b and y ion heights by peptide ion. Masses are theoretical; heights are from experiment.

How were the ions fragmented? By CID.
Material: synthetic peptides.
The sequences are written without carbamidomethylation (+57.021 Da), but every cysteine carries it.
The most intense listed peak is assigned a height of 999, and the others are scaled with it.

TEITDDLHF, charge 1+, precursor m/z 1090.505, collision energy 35
303.145  10 y2+
344.182  20 b3+
416.229  110 y3+
445.229  50 b4+
531.256  90 y4+
560.256  20 b5+
646.283  60 y5+
675.283  110 b6+
747.331  170 y6+
788.367  150 b7+
860.415  240 y7+
925.426  999 b8+
989.457  20 y8+

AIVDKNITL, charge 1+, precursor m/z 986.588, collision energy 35
399.224  70 b4+
527.319  130 b5+
588.372  90 y5+
641.362  290 b6+
703.398  140 y6+
754.446  999 b7+
802.467  90 y7+
855.493  440 b8+

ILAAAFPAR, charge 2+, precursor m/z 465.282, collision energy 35
175.119  10 y1+
227.175  360 b2+
298.213  160 b3+
343.209  160 y3+
352.198  50 y7++
369.250  180 b4+
408.740  50 y8++
440.287  270 b5+
490.277  450 y4+
561.314  360 y5+
587.355  130 b6+
632.352  250 y6+
703.389  999 y7+
816.473  30 y8+

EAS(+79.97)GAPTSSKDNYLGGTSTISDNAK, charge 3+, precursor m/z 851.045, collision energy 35
324.172  10 y6++
332.193  30 y3+
368.085  10 b3+
425.107  10 b4+
447.220  60 y4+
468.735  30 y9++
496.144  50 b5+
497.246  20 y10++
498.705  20 b10++
525.757  30 y11++
534.252  170 y5+
556.219  20 b11++
582.299  70 y12++
593.197  10 b6+
613.240  20 b12++
647.336  140 y6+
663.830  30 y13++
694.244  70 b7+
720.852  50 y14++
748.384  180 y7+
751.314  180 b14++
778.365  110 y15++
779.825  70 b15++
781.276  40 b8+
808.335  80 b16++
835.416  220 y8+
842.413  130 y16++
858.859  10 b17++
885.929  40 y17++
902.375  20 b18++
929.445  80 y18++
936.463  100 y9+
952.899  20 b19++
979.969  20 y19++
993.485  160 y10+
996.403  30 b10+
1009.441  20 b20++
1028.495  999 y20++
1050.506  539 y11+
1052.957  70 b21++
1064.014  60 y21++
1092.524  90 y22++
1110.471  20 b22++
1111.430  10 b11+
1163.590  90 y12+
1167.492  50 b23++
1176.024  30 y23++
1203.011  30 b24++
1225.473  20 b12+
1326.654  10 y13+
1555.724  10 y15+

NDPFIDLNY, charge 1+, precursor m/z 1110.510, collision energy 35
474.198  50 b4+
524.235  20 y4+
587.282  340 b5+
637.319  100 y5+
702.309  170 b6+
784.388  10 y6+
815.393  889 b7+
881.440  839 y7+
929.436  999 b8+
996.467  70 y8+

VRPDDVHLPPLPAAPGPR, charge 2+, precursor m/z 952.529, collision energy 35
426.246  50 y4+
468.257  330 b4+
486.785  20 y10++
497.283  20 y5+
563.804  20 b10++
583.283  589 b5+
665.373  100 y7+
682.352  60 b6+
739.909  20 b14++
776.418  10 y15++
778.457  10 y8+
816.946  50 b16++
819.411  120 b7+
824.944  30 y16++
875.510  50 y9+
902.995  30 y17++
932.495  549 b8+
972.562  999 y10+
1029.548  20 b9+
1085.647  150 y11+
1222.705  160 y12+
1239.684  90 b11+
1321.774  859 y13+
1407.774  30 b13+
1436.801  450 y14+
1478.811  110 b14+
1632.886  20 b16+
1648.881  180 y16+

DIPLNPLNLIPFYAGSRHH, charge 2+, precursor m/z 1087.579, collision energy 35
439.255  10 b4+
536.269  20 y4+
553.298  30 b5+
593.290  50 y5+
649.344  40 y11++
650.351  20 b6+
664.327  60 y6+
706.365  10 y12++
762.907  80 y13++
763.435  60 b7+
811.434  160 y14++
827.391  80 y7+
868.455  70 y15++
877.478  40 b8+
924.997  50 y16++
941.515  30 b17++
973.523  589 y17++
974.459  420 y8+
990.562  140 b9+
1010.044  130 b18++
1030.065  599 y18++
1071.512  999 y9+
1103.646  70 b10+
1184.596  220 y10+
1200.699  20 b11+
1297.680  80 y11+
1347.767  10 b12+
1411.723  90 y12+
1510.830  10 b13+
1524.807  20 y13+
1581.868  20 b14+
1621.860  180 y14+
1735.903  10 y15+
1848.987  10 y16+
1882.022  20 b17+

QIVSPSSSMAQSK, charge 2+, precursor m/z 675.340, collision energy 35
234.145  40 y2+
242.150  90 b2+
341.218  90 b3+
362.203  40 y3+
428.250  110 b4+
433.241  80 y4+
461.719  460 y9++
505.235  420 y10++
525.303  10 b5+
554.769  100 y11++
564.281  50 y5+
611.311  30 y12++
612.335  20 b6+
651.313  80 y6+
699.367  10 b7+
738.345  80 y7+
825.377  50 y8+
922.430  999 y9+
988.477  10 b10+
1009.462  509 y10+
1108.530  430 y11+
1116.535  30 b11+

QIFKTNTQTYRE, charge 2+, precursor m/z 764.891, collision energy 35
304.162  30 y2+
389.218  20 b3+
417.229  10 b7++
467.225  100 y3+
506.738  10 y8++
517.313  10 b4+
568.273  170 y4+
613.314  30 b10++
618.361  110 b5+
691.365  420 b11++
696.331  150 y5+
700.862  110 y11++
732.404  170 b6+
797.379  330 y6+
833.452  40 b7+
911.422  999 y7+
961.510  60 b8+
1062.558  20 b9+
1225.621  30 b10+